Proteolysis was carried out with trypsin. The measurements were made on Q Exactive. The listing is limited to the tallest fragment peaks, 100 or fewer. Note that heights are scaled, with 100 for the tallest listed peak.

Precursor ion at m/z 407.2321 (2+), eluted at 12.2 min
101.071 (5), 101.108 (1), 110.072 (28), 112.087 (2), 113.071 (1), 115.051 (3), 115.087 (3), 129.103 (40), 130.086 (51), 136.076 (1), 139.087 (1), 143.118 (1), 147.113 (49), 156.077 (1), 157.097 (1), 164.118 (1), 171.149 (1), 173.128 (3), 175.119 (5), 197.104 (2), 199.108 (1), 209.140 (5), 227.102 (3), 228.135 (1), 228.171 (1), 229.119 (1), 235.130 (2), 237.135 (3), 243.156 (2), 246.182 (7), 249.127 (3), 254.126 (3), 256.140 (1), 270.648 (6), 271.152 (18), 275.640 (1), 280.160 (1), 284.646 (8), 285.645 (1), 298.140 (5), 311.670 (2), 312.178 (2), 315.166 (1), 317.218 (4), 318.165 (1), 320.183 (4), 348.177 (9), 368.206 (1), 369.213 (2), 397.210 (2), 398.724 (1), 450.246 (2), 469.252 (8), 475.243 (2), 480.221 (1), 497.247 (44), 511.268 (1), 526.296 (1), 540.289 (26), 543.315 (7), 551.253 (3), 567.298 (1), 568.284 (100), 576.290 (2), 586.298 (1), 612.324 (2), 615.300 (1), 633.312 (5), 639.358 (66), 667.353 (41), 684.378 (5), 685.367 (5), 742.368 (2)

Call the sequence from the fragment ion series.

For precursor m/z 407.2321 and charge 2+: neutral mass 812.450 Da.

With water plus a proton (19.018) as the starting point, the y ladder from the C-terminus reads:
y1 147.113: +128.095 = K
y2 246.182: +99.069 = V
y3 317.218: +71.036 = A
y5 543.315: +226.097 = a gap consistent with E + P
Difference between MH+ and the last y ion: 270.14 = a gap consistent with N + R

Here is the b series, read from the N-terminus and starting from a proton (1.007):
b? 115.051: +114.044 = maybe N, or G + G
b? 271.152: +156.101 = R
b? 368.206: +97.054 = P
b? 497.247: +129.041 = E
b? 568.284: +71.037 = A
b? 667.353: +99.069 = V
Final b -> MH+ less water: 128.09 = K

Putting the steps together: [114.044]RPEAVK. This is not a full sequence.

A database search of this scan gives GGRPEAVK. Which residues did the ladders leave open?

GG accounts for the 114.044 gap (calc. 114.043).
Peptide mass: 812.450 Da (calculated).

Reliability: secure, 99%
Fragment annotation:
- 101.11: imm(K)
- 112.09: imm(R-NH3)
- 115.05: b(2)
- 129.10: y(1)-H2O
- 130.09: y(1)-NH3
- 147.11: y(1)
- 199.11: int(PE-CO)
- 227.10: int(PE)
- 228.17: y(2)-H2O
- 243.16: a(3)
- 246.18: y(2)
- 249.13: b(5)++
- 254.13: b(3)-NH3
- 271.15: b(3)
- 275.64: b(6)-H2O++
- 284.65: b(6)++
- 298.14: int(PEA)
- 317.22: y(3)
- 368.21: b(4)
- 397.21: int(PEAV)
- 398.72: precursor-NH3++
- 469.25: a(5)
- 480.22: b(5)-NH3
- 497.25: b(5)
- 540.29: a(6)
- 543.32: y(5)
- 551.25: b(6)-NH3
- 568.28: b(6)
- 639.36: a(7)
- 667.35: b(7)